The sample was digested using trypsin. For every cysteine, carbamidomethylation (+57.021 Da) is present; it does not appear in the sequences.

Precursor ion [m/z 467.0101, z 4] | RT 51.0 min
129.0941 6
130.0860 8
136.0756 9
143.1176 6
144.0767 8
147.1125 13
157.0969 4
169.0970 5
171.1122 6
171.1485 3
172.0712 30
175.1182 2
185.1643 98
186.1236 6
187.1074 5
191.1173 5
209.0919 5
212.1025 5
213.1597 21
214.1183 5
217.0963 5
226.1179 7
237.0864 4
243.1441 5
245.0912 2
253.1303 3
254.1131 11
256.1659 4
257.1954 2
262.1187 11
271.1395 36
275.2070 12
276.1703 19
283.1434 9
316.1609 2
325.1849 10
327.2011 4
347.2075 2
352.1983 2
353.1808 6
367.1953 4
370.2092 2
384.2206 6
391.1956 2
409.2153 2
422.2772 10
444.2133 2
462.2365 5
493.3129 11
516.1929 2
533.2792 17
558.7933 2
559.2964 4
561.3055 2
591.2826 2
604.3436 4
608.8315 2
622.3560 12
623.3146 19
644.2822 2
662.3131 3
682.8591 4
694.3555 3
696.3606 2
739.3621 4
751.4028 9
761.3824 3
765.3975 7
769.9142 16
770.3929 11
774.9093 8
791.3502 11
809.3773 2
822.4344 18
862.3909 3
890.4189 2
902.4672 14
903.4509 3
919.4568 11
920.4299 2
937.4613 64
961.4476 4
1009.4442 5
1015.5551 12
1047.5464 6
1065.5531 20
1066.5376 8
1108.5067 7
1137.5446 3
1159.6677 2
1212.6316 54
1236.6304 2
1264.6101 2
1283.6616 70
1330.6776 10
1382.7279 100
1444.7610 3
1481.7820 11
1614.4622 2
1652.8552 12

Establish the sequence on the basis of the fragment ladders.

The precursor has m/z 467.0101 and charge 4+, which gives a neutral mass of 1864.011 Da.

Beginning at water plus a proton (19.018), read the y ions from the C-terminus:
y1 147.1125: +128.0947 = K
y2 275.2070: +128.0945 = K
y3 422.2772: +147.0702 = F
y4 493.3129: +71.0357 = A
y5 622.3560: +129.0431 = E
y6 751.4028: +129.0468 = E
y7 822.4344: +71.0316 = A
y8 937.4613: +115.0269 = D
y9 1065.5531: +128.0918 = K
y10 1212.6316: +147.0785 = F
y11 1283.6616: +71.0300 = A
y12 1382.7279: +99.0663 = V
y 1652.8552: +270.1273 = a gap that fits N + R (order open)
From the last y ion to the whole peptide (MH+): 212.16 = a gap that fits L/I + V (order open)

For the b series, read from the N-terminus and start from a proton (1.007):
b2 213.1597: +212.1524 = a gap that fits L/I + V (order open)
b3 327.2011: +114.0414 = N
b4 384.2206: +57.0195 = G

b 384.2206 plus y 1382.7279 differs from the neutral mass plus two protons by 99.08 = V

Reading, N- to C-terminus: [gap 212.1524]NGVVAFKDAEEAFKK (unresolved stretches are given as masses).

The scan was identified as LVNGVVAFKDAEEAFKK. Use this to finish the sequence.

LV accounts for the 212.1524 gap (calc. 212.152).
Peptide mass: 1864.009 Da (calculated).

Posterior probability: 0.99
Identified fragments: 130.0860 (y1-NH3) | 143.1176 (internal VA-CO) | 144.0767 (internal NG-CO) | 147.1125 (y1) | 157.0969 (internal GV) | 171.1122 (internal VA) | 172.0712 (internal NG) | 185.1643 (a2) | 186.1236 (internal VN-CO) | 213.1597 (b2) | 214.1183 (internal VN) | 256.1659 (internal GVV) | 257.1954 (y2-H2O) | 271.1395 (internal VNG) | 275.2070 (y2) | 276.1703 (internal FK) | 327.2011 (b3) | 347.2075 (internal AFK) | 367.1953 (b4-NH3) | 370.2092 (internal VNGV) | 384.2206 (b4) | 391.1956 (internal FKD) | 422.2772 (y3) | 462.2365 (internal AFKD) | 493.3129 (y4) | 533.2792 (y9++) | 604.3436 (y5-H2O) | 622.3560 (y5) | 682.8591 (y12-H2O++) | 751.4028 (y6) | 769.9142 (y14++) | 822.4344 (y7) | 919.4568 (y8-H2O) | 920.4299 (y8-NH3) | 937.4613 (y8) | 1047.5464 (y9-H2O) | 1065.5531 (y9) | 1212.6316 (y10) | 1283.6616 (y11) | 1382.7279 (y12) | 1652.8552 (y15)